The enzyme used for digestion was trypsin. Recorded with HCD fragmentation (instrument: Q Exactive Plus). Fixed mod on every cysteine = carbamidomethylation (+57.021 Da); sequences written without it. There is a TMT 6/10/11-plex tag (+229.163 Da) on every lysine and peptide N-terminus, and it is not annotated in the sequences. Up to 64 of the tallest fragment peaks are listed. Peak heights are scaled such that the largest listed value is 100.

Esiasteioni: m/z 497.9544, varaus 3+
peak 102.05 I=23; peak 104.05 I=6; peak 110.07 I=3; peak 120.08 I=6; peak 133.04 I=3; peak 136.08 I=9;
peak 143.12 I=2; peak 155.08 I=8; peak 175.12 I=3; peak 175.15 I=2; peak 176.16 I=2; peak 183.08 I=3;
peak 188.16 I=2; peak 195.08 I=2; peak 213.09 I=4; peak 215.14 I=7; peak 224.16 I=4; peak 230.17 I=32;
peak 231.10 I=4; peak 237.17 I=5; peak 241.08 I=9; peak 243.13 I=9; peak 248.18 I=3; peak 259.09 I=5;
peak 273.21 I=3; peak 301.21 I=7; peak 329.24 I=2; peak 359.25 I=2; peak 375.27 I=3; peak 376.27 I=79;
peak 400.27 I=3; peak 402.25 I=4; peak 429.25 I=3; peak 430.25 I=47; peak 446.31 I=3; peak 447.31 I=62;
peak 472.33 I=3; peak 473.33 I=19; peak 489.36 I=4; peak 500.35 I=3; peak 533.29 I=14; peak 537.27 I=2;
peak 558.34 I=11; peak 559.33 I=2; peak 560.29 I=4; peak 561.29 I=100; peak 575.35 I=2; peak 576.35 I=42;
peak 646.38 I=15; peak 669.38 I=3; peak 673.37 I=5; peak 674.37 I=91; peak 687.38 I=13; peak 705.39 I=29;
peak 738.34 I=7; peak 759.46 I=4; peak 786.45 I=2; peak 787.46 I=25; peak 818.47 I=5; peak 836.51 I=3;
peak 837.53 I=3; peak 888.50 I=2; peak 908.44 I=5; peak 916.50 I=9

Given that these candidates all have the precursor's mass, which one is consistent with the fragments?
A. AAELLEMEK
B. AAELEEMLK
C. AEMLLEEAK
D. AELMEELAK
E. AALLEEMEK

C. b and y ions matched: 2 for A, 3 for B, 12 for C, 7 for D and 2 for E.

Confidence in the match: high, 99%
Fragment ions: imm(E) = 102.05 | imm(M) = 104.05 | int(LE-28) = 215.14 | y2(2+) = 224.16 | tag ion = 230.17 | int(EE-28) = 231.10 | int(EE-18) = 241.08 | int(LE) = 243.13 | int(EE) = 259.09 | a1 = 273.21 | b1 = 301.21 | y1-17 = 359.25 | y1 = 376.27 | a2 = 402.25 | b2 = 430.25 | y2 = 447.31 | a3 = 533.29 | y3-18 = 558.34 | b3 = 561.29 | y3 = 576.35 | a4 = 646.38 | b4 = 674.37 | y4-18 = 687.38 | y4 = 705.39 | a5 = 759.46 | b5 = 787.46 | y5 = 818.47 | a6 = 888.50 | b6 = 916.50